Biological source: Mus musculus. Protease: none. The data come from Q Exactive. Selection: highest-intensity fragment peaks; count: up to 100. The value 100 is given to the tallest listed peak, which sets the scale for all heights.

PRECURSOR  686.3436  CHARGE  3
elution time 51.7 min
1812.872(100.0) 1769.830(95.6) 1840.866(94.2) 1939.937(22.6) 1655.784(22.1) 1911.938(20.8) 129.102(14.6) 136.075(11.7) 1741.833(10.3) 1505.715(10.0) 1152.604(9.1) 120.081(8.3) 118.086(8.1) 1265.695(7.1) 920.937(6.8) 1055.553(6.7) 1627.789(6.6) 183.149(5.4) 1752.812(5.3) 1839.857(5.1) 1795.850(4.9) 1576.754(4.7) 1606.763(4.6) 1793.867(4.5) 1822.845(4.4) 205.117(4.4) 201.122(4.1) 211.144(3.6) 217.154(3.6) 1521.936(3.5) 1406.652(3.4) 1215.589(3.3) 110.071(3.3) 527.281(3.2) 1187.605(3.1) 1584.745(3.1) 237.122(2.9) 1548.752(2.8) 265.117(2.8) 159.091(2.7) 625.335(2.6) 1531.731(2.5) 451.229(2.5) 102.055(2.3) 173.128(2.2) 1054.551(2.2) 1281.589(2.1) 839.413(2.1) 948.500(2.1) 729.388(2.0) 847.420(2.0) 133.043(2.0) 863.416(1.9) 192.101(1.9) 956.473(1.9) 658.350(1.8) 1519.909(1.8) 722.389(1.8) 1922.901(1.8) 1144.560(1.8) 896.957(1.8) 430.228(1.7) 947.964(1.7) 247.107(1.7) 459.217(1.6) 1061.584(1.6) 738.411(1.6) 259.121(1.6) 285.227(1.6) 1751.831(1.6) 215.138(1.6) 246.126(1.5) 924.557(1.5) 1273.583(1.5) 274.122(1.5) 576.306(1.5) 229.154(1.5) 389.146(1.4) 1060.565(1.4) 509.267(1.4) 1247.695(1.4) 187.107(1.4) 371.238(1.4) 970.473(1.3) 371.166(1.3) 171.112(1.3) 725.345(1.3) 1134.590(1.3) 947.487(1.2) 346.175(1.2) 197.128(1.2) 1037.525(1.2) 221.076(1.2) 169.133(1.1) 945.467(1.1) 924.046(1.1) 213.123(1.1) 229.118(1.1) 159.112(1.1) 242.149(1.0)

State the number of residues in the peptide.
18 residues in total.

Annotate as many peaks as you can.
y1 +V at 118.086, y2 +V at 217.154, y15++ at 847.420, y16++ +V at 896.957, y17++ +T at 947.487, b2 +YT at 265.117, b10 at 1281.589, b13 +VGF at 1584.745, b14 +A at 1655.784, b15 +N at 1769.830, b16 +A at 1840.866, b16++ at 920.937, b17 +V at 1939.937, b17++ at 970.473, b2-H2O at 247.107, b3-H2O at 346.175, b15-H2O at 1751.831, b15-NH3 at 1752.812, b16-H2O at 1822.845, b17-NH3 at 1922.901, a2 at 237.122, a14 at 1627.789, a15 at 1741.833, a16 at 1812.872, a17 at 1911.938, int AV at 171.112, int TV-CO at 173.128, int TV at 201.122, immonium F at 120.081, immonium Y at 136.075

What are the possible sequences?
YTVFDRDNNRVGFANAVV
Certainty: very strong

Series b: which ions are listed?
b2, b10, b13, b14, b15, b16 and b17.